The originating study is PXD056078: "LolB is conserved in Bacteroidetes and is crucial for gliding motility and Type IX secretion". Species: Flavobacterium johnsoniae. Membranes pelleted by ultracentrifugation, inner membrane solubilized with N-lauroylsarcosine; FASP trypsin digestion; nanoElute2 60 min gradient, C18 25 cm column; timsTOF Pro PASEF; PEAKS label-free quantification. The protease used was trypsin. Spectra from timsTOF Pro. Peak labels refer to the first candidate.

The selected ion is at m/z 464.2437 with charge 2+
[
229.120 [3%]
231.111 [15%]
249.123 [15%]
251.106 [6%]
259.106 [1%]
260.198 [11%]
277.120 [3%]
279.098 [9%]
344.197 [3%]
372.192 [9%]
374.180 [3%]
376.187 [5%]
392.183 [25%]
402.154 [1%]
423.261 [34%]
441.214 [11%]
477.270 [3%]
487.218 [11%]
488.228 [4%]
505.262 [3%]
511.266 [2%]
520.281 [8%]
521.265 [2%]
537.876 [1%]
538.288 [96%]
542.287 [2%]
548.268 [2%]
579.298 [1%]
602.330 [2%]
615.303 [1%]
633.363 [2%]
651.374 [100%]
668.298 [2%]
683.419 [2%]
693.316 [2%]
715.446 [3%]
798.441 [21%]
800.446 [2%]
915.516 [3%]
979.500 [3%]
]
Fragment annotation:
260.198: y2
423.261: y3
538.288: y4
651.374: y5
798.441: y6
277.120: b2
668.298: b5
520.281: y4-H2O
521.265: y4-NH3
633.363: y5-H2O
259.106: b2-H2O
372.192: b3-H2O
487.218: b4-H2O
249.123: a2
229.120: int. LD
251.106: int. DY-CO
279.098: int. DY
376.187: int. FLD
392.183: int. LDY
Top candidate: EFLDYIK
Confidence: confident, 99%
Molecular formula: C45H66N8O13
Mass error: -2.2 ppm
Intensity explained: 84%
Backbone bonds with an ion: 5 of 6
Stretches of unproven order: I6-K7